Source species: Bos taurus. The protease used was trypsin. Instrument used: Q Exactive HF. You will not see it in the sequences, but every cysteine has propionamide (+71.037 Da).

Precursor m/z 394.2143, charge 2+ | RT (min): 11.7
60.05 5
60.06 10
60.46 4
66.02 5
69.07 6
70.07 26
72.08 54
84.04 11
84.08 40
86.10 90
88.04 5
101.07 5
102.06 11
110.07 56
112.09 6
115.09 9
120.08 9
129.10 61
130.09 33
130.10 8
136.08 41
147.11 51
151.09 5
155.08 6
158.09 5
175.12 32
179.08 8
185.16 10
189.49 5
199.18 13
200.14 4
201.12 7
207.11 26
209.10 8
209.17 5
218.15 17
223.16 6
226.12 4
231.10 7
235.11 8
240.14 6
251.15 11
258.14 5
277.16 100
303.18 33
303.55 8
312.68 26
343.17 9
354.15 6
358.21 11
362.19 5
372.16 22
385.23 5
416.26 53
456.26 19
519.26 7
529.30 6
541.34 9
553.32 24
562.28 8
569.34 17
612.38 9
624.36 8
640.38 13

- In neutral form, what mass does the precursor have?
  786.414 Da [(m/z − 1.00728) × 2].

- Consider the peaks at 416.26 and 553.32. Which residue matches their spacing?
  The gap is 137.06, which matches histidine (H), residue mass 137.06.

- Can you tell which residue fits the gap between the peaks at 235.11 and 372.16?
  With a residue mass of 137.06, histidine (H) matches the gap of 137.05.

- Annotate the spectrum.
  175.12 -> y_1; 303.18 -> y_3; 416.26 -> y_4; 553.32 -> y_5; 277.16 -> y_5++; 624.36 -> y_6; 312.68 -> y_6++; 235.11 -> b_2; 372.16 -> b_3; 158.09 -> y_1-NH3; 354.15 -> b_3-H2O; 207.11 -> a_2; 209.10 -> AH internal; 223.16 -> HL-CO internal; 251.15 -> HL internal; 86.10 -> imm(L/I); 110.07 -> imm(H); 112.09 -> imm(R-NH3); 136.08 -> imm(Y)

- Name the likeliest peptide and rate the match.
  YAHLGAR
Conf.: 95%

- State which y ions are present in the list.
  y1, y3, y4, y5 and y6.

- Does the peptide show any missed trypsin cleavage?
  There are none.